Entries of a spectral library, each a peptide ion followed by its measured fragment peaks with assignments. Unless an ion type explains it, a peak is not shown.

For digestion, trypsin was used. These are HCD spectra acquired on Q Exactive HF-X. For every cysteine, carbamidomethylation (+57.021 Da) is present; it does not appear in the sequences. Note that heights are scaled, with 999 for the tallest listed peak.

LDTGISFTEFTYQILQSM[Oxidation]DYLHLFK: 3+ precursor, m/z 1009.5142
101.073 129 immonium Q
120.083 150 immonium F
136.078 241 immonium Y
147.115 182 y1
159.078 131 int(TG)
201.126 389 a2
217.085 113 int(DT)
229.121 773 b2
256.096 237 int(DTG-H2O)
272.164 328 int(TGI)
274.107 245 int(DTG)
292.133 204 int(YQ)
294.185 433 y2
330.170 237 b3
359.197 331 a4
369.182 595 b4-H2O
378.171 159 int(FTE)
387.192 999 b4
393.181 160 int(TYQ)
407.270 389 y3
465.205 113 int(SFTE)
472.283 576 a5
482.270 157 b5-H2O
500.279 448 b5
544.332 450 y4
657.417 162 y5
820.486 227 y6
935.509 160 y7
1032.029 166 y16^2
1082.546 164 y8
1096.554 150 y17^2
1105.586 162 y9-CH4SO
1169.581 636 y9
1264.133 386 y20^2
1264.631 756 y20^2 M+1
1280.612 222 y10-NH3
1297.641 432 y10
1346.724 176 y11-CH4SO
1410.723 561 y11
1523.818 269 y12
1651.875 163 y13
Reliability: 99%

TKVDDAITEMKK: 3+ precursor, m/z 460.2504
102.057 59 immonium E
104.055 151 immonium M
129.104 999 y1-H2O
130.088 176 y1-NH3
147.115 365 y1
212.143 45 b2-H2O
230.153 95 b2
275.212 125 y2
318.677 148 y5^2
330.136 65 int(VDD)
401.171 81 int(VDDA)
406.255 180 y3
444.257 55 b4
517.285 60 y4-H2O
525.768 60 y9^2
535.299 156 y4
559.281 102 b5
575.302 106 y10^2
612.305 85 b6-H2O
630.318 444 b6
636.348 720 y5
743.402 64 b7
935.499 58 y8
1050.524 46 y9
Reliability: 90%

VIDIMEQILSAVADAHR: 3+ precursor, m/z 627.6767
101.073 42 immonium Q
104.054 38 immonium M
175.121 92 y1
185.167 999 a2
201.126 166 int(LS)
213.162 320 b2
229.121 189 int(ID)
233.099 25 int(ME-CO)
240.102 40 int(EQ-H2O)
242.153 29 int(QI)
245.135 30 int(IM)
258.112 84 int(EQ)
261.094 118 int(ME)
312.183 55 y2
328.191 363 b3
334.683 21 y6^2
342.207 37 int(IDI)
353.186 37 int(EQI-H2O)
360.163 99 int(DIM)
371.198 44 int(EQI)
383.220 188 y3
389.154 245 int(MEQ)
413.280 50 a4
413.717 36 y8^2
441.275 48 b4
470.262 39 y9^2
489.208 88 int(DIME)
498.249 129 y4
502.241 102 int(IMEQ)
569.286 324 y5
572.316 26 b5
581.826 20 y11-H2O^2
582.326 43 y11-NH3^2
590.834 31 y11^2
646.348 31 y12-H2O^2
655.358 50 y12^2
668.357 246 y6
701.357 31 b6
712.357 23 y13-NH3^2
720.875 98 y13^2
739.394 235 y7
777.412 34 y14^2
808.412 24 y8-H2O
826.427 665 y8
829.430 55 b7
834.933 107 y15^2
921.494 24 y9-H2O
939.513 552 y9
942.504 39 b8
1052.599 190 y10
1180.668 78 y11
1309.703 66 y12
Reliability: 99%

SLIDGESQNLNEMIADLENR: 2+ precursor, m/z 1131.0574
173.131 245 a2
175.121 199 y1
201.126 375 b2
229.122 69 int(ID)
289.165 335 y2
302.103 80 int(DGE)
314.215 73 b3
415.186 60 int(IDGE)
418.210 313 y3
429.244 110 b4
531.296 470 y4
597.293 81 b6-H2O
615.309 94 b6
646.324 466 y5
684.328 56 b7-H2O
702.336 72 b7
717.362 999 y6
830.446 470 y7
926.438 56 b9-H2O
944.440 82 b9
961.490 411 y8
1040.509 58 b10-NH3
1057.536 129 b10
1090.532 220 y9
1204.577 601 y10
1300.611 96 b12
1317.670 275 y11
1431.708 345 y12
1542.741 56 y13-NH3
1559.774 125 y13
1646.803 248 y14
Reliability: 99%

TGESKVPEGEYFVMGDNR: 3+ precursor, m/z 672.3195
102.057 61 immonium E
104.054 41 immonium M
120.083 632 immonium F
131.083 46 a2
136.078 739 immonium Y
159.079 128 b2
175.121 74 y1
187.074 41 int(GE)
216.137 57 int(SK)
219.152 106 int(FV-CO)
227.106 62 int(PE)
247.148 57 int(FV)
272.139 45 y2-NH3
283.148 103 int(YF-CO)
288.122 75 b3
289.166 524 y2
311.143 85 int(YF)
404.194 45 y3
413.172 89 int(PEGE)
461.216 571 y4
503.253 83 b5
507.747 107 b10^2
576.235 62 int(PEGEY)
580.272 41 b11-H2O^2
584.312 67 b6-H2O
589.279 133 b11^2
592.258 999 y5
602.323 269 b6
662.815 59 b12^2
691.328 651 y6
707.319 28 y12^2
723.306 44 int(PEGEYF)
828.417 37 b8
838.398 348 y7
885.450 29 b9
996.471 36 b10-H2O
1001.462 113 y8
1014.486 354 b10
1159.543 35 b11-H2O
1177.552 235 b11
1324.625 90 b12
1413.628 41 y12
Reliability: 99%